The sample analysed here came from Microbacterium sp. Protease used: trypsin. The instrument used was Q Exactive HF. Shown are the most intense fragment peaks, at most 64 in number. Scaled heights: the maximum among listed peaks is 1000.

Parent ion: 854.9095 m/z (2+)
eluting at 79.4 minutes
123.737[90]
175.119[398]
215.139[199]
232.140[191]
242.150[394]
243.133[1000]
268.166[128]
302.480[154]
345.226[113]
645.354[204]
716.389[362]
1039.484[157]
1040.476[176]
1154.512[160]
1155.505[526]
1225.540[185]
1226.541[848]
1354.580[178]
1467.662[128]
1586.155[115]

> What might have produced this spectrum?
1. IELQADC[Carbamidomethyl]YAGGWLGR, probability 0.99

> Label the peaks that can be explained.
b(2)	243.133
y(1)	175.119
LQ internal	242.150
y(7)	716.389
y(6)	645.354
a(2)	215.139
y(2)	232.140
y(11)	1225.540
y(10)	1154.512
y(9)	1039.484
y(3)	345.226

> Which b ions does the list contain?
b2.

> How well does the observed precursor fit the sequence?
The calculated m/z is 854.9092, so the error is +0.3 ppm.

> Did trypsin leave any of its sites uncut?
Count: 0.